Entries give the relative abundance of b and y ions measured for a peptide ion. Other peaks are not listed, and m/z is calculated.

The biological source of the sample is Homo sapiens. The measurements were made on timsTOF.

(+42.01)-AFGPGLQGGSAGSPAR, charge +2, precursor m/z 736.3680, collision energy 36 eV
261.123 57 b2
318.145 58 b3
343.209 32 y3
430.241 16 y4
472.219 48 b5
487.262 26 y5
558.299 22 y6
585.303 25 b6
645.331 43 y7
702.353 42 y8
713.362 27 b7
759.374 100 y9
770.383 16 b8
827.405 14 b9
887.433 53 y10
914.437 23 b10
985.474 30 b11
1000.517 14 y11
1042.495 12 b12
1057.538 17 y12
1154.591 8 y13
1211.613 26 y14
1358.681 15 y15

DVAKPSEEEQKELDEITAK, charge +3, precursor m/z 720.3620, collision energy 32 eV
523.790 97 y9^2+
742.367 49 b13^2+
799.881 100 b14^2+
873.426 100 y15^2+
972.992 66 y17^2+
985.447 40 b9
1046.573 62 y9
1113.506 94 b10

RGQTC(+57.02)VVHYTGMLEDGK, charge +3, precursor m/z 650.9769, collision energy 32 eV
351.671 57 b6^2+
401.205 67 b7^2+
443.236 34 b4
448.204 36 y4
469.735 82 b8^2+
551.267 53 b9^2+
575.763 66 y10^2+
603.267 26 b5
630.301 47 b11^2+
695.821 91 b12^2+
702.335 100 b6
749.350 31 y7
752.363 54 b13^2+
801.404 78 b7
816.885 34 b14^2+
850.398 42 y8
874.398 34 b15^2+
902.909 67 b16^2+
938.463 37 b8
1013.461 29 y9
1101.526 31 b9
1150.520 36 y10
1348.657 30 y12

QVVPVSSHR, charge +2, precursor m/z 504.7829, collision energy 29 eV
228.134 50 b2
312.178 33 y2
327.203 44 b3
486.242 69 y4
585.310 21 y5
682.363 100 y6
781.432 31 y7
880.500 39 y8